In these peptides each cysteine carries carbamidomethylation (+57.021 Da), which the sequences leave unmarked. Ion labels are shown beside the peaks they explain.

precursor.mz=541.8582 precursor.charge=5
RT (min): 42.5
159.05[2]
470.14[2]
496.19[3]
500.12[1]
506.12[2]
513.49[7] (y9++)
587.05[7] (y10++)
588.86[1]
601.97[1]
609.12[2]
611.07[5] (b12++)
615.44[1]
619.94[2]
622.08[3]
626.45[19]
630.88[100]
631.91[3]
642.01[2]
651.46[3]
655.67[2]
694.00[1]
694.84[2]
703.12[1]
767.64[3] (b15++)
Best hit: SVSSRGSSRSQTPSEFSSNYGGRRE
Reliability: 90%
Modifications: none; Monoisotopic mass: 2704.2549 Da; Share of listed intensity explained: 13%; Cleavages seen: 3 of 24; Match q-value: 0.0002; Species: Schizosaccharomyces pombe; Measured neutral mass: 2704.255 Da

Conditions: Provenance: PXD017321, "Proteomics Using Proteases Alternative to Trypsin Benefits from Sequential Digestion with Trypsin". Biological source: Schizosaccharomyces pombe OY26. Experimental condition: strain: oy26; material: whole cell lysate; extract: in-gel digest with GluC. Peptides were generated by digestion with Glu-C. For these measurements the instrument was LTQ Orbitrap Elite and fragmentation was done by CID. Fragment m/z values are accurate only to about 0.5.